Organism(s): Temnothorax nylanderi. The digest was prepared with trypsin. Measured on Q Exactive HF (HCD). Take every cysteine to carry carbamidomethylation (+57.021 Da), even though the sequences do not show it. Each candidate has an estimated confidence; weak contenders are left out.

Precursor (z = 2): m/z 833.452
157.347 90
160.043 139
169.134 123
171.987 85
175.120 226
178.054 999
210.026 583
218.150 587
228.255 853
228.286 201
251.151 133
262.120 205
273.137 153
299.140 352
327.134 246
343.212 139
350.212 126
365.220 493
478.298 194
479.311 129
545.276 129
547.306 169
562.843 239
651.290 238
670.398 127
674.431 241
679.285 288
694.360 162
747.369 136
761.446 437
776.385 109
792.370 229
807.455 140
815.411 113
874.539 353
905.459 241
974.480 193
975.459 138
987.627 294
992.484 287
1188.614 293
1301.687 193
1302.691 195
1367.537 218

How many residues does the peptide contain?
14 residues in total.

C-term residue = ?
K, that is, lysine.

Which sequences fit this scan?
YYTNHLLSPVLFAK
P(correct): 99%

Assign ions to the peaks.
218.150 → y2
251.151 → internal-HL
299.140 → a2
327.134 → b2
365.220 → y3
478.298 → y4
545.276 → b9^2+
562.843 → y10^2+
651.290 → a5
670.398 → y12^2+
674.431 → y6
679.285 → b5
761.446 → y7
792.370 → b6
874.539 → y8
905.459 → b7
974.480 → b8-H2O
975.459 → b8-NH3
987.627 → y9
992.484 → b8
1188.614 → b10
1301.687 → b11
1302.691 → b11 iso1